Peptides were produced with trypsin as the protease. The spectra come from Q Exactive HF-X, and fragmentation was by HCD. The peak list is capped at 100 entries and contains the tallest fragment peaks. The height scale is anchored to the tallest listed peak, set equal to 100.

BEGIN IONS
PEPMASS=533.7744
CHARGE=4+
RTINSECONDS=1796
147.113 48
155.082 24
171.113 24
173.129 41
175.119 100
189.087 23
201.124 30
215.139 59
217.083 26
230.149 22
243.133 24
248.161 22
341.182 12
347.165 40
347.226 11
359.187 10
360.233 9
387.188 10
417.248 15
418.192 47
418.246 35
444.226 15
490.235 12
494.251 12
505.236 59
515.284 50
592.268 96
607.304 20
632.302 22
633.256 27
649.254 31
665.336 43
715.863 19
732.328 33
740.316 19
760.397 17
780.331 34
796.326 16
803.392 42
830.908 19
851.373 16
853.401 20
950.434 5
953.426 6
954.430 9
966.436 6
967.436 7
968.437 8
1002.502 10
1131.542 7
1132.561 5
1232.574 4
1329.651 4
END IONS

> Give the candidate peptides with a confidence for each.
* LETKTETPTEELKQNENK (prob. 99%)

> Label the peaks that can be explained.
a2 (215.139), y1 (147.113), y11^2 (665.336), b2 (243.133), y5 (632.302), y12^2 (715.863), y14^2 (830.908), y6 (760.397), y8 (1002.502), y11 (1329.651)